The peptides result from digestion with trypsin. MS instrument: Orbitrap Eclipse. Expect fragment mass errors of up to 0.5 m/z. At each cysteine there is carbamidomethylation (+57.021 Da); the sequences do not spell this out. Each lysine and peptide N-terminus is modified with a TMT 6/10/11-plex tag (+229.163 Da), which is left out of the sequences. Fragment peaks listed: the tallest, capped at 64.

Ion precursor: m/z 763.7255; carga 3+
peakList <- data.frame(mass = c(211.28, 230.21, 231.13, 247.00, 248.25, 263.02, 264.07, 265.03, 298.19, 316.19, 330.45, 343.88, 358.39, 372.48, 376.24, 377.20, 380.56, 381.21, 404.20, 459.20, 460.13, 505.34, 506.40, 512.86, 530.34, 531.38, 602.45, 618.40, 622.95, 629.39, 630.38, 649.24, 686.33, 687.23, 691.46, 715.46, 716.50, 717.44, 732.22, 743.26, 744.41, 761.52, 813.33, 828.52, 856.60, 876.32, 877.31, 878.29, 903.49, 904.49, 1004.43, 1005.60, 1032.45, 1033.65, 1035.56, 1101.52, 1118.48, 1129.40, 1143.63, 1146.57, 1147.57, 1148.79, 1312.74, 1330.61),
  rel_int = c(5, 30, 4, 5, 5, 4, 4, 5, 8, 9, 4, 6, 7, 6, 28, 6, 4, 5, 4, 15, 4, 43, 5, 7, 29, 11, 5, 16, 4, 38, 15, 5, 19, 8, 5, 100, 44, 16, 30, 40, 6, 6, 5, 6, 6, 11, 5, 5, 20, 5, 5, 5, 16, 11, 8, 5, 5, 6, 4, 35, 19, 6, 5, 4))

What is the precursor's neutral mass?
2288.155 Da [(m/z − 1.00728) × 3].

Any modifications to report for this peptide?
No, there is none to report.

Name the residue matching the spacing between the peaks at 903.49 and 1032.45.
The residue matching the gap of 128.96 is glutamate (E), residue mass 129.04.

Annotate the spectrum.
y1 (376.24) | y2 (505.34) | y3 (618.40) | y4 (715.46) | y5 (828.52) | y8 (1143.63) | b2 (459.20) | b2(2+) (230.21) | b3 (530.34) | b5 (686.33) | b6 (743.26) | b7 (903.49) | b8 (1032.45) | b9 (1146.57) | b11 (1330.61) | a1 (316.19) | b4 or y9(2+) (629.39) | y1 13C (377.20) | b2 13C (460.13) | y2 13C (506.40) | b3 13C (531.38) | b5 13C (687.23) | y4 13C (716.50) | b6 13C (744.41) | b7 13C (904.49) | b9 13C (1147.57)

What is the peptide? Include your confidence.
NDAVGGCENPSMIPIEK (0.99)